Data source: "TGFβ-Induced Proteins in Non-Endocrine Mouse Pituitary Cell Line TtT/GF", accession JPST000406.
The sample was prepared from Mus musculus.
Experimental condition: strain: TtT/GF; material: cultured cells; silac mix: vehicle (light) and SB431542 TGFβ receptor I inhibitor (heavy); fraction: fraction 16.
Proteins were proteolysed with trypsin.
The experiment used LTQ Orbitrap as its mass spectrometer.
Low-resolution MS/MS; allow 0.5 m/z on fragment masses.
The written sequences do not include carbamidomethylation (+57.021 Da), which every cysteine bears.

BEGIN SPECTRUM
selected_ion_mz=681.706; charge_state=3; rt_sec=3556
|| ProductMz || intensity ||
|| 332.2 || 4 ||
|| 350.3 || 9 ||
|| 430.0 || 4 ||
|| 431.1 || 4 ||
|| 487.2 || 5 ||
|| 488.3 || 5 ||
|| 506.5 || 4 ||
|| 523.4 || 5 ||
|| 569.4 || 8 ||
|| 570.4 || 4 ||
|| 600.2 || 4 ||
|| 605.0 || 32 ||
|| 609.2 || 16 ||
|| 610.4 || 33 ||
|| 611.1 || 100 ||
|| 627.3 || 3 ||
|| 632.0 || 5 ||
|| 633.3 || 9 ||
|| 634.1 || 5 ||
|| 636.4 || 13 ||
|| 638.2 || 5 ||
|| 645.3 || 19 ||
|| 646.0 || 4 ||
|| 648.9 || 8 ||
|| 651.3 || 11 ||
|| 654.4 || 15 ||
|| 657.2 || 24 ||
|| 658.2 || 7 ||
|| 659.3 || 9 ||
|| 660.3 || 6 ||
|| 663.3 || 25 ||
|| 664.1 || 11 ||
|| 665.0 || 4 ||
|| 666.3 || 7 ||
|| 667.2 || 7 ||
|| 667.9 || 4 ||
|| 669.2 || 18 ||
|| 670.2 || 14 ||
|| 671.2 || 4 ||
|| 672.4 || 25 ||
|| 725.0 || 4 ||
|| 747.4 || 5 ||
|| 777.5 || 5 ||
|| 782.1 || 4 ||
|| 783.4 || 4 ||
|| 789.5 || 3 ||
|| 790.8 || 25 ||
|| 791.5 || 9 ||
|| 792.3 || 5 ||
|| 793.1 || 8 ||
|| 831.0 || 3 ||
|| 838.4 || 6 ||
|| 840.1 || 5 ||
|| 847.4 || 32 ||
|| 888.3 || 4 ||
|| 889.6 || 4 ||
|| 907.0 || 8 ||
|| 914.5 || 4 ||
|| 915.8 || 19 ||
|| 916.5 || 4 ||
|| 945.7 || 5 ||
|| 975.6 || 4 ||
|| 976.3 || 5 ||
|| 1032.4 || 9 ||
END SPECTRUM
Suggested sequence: VIHLSNLPHSGYSDSAVLK(+6.02)
Confidence: 0.99
Modified residues: a heavy SILAC label on K19
Calculated monoisotopic mass: 2042.0892 Da
Share of listed intensity explained: 39%
Neutral mass: 2042.096 Da
Residues whose order the peaks leave open: V1-I2, N6-L7, P8-H9, S10-G11, Y12-S13, S15-K19
Assignments: 523.4 y5+, 638.2 y6+, 888.3 y8+, 1032.4 y10+, 747.4 y14++, 790.8 y15++, 847.4 y16++, 915.8 y17++, 611.1 y17+++, 350.3 b3+, 777.5 b7+, 907.0 y17-H2O++, 605.0 y17-H2O+++, 651.3 b12-NH3++ or b12-H2O++